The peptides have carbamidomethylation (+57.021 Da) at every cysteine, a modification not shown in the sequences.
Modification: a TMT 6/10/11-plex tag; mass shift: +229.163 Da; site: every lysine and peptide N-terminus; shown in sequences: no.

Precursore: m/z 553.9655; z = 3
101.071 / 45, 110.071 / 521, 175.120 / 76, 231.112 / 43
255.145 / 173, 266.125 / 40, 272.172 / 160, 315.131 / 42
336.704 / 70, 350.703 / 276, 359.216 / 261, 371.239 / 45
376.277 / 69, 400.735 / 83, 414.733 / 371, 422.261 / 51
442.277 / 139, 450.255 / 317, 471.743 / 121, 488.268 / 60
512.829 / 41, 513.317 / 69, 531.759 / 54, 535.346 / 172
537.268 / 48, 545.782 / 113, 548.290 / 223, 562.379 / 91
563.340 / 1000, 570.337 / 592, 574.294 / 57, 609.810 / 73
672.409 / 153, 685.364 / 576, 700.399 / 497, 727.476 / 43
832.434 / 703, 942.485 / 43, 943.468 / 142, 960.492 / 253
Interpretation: GYLHQFDGAAVPR
Conf.: confident, 99%
Next best: -
Modifications: only the fixed ones
Molecular formula: C73[13C]4H115N20[15N]O20
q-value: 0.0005
Protein's organism: Chlamydomonas reinhardtii
Residues whose order the peaks leave open: G1-Y2
What each peak is:
101.071 imm Q
110.071 imm H
175.120 y1
255.145 y2-17
266.125 internal-HQ
272.172 y2
315.131 internal-DGAA
350.703 b4^2
371.239 y3
414.733 b5^2
422.261 a2
442.277 y4
450.255 b2
471.743 y9-18^2
488.268 b6^2
513.317 y5
535.346 a3
537.268 b7-17^2
545.782 b7^2
548.290 precursor-17^3
563.340 b3
570.337 y6
574.294 b8^2
609.810 b9^2
672.409 a4
685.364 y7
700.399 b4
832.434 y8
942.485 y9-18
943.468 y9-17
960.492 y9

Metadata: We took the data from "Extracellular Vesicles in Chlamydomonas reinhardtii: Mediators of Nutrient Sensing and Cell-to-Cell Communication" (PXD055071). Taxonomy: Chlamydomonas reinhardtii. The sample: material: extracellular vesicles from culture medium. Peptides were generated by digestion with trypsin. Instrument: Orbitrap Fusion; fragmentation: HCD.